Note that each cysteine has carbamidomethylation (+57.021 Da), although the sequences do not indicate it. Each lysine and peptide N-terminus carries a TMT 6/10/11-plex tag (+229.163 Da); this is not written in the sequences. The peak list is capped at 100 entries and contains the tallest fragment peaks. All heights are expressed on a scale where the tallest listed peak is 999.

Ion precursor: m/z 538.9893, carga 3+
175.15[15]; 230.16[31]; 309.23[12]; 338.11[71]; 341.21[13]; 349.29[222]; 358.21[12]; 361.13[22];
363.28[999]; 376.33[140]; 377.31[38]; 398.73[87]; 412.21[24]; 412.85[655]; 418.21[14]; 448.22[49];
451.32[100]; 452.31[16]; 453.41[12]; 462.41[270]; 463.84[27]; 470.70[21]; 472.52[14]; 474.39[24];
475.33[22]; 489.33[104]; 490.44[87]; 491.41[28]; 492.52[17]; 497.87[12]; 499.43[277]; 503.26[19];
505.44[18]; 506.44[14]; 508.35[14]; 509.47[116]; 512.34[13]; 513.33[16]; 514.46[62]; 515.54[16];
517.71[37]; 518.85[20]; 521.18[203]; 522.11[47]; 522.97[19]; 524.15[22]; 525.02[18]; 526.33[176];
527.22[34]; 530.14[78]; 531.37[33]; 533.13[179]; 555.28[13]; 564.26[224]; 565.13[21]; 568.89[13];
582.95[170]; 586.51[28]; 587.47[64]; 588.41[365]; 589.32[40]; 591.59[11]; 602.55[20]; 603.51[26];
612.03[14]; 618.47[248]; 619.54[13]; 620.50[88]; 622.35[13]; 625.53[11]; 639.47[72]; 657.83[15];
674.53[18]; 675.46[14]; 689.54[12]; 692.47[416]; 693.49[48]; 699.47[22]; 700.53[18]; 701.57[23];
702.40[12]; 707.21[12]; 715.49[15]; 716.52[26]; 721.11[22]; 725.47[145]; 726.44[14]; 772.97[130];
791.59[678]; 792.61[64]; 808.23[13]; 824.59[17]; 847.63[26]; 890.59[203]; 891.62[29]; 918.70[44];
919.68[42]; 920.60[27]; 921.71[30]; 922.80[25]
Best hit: TSIGHVVQLLYR 99%
Mods: only the fixed ones; Formula: C71[13C]4H124N19[15N]O19; Calculated mass: 1613.9456 Da; Intensity explained: 60%; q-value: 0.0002; Neutral mass: 1613.946 Da; Residues the ladder does not order: T1-G4
Fragment matches: 363.28 b5^2, 412.85 b6^2, 451.32 y3, 452.31 y3 iso1, 462.41 b7^2, 526.33 b8^2, 533.13 precursor-H2O^3, 564.26 y4, 565.13 y4 iso1, 582.95 b9^2, 588.41 b4, 589.32 b4 iso1, 639.47 b10^2, 692.47 y5, 693.49 y5 iso1, 721.11 b11^2, 725.47 b5, 726.44 b5 iso1, 791.59 y6, 792.61 y6 iso1, 890.59 y7, 891.62 y7 iso1

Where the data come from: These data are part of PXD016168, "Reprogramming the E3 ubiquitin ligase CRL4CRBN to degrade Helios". The sample was taken from Homo sapiens. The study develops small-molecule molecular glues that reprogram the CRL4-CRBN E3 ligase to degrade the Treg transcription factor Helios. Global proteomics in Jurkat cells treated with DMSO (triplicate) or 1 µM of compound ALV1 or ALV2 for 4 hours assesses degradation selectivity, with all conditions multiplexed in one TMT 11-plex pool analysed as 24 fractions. Experimental condition: run type: fraction series; strain: Jurkat; material: cells; health: T-cell acute lymphoblastic leukemia cell line; time: 4 hours; tmt channels: vehicle (DMSO) x3, ALV1 1 µM, ALV2 1 µM; fraction: 18. Proteins were digested with trypsin. Precursors were fragmented using CID; instrument: Orbitrap Fusion Lumos. MS2 resolution: low (0.5 m/z tolerance).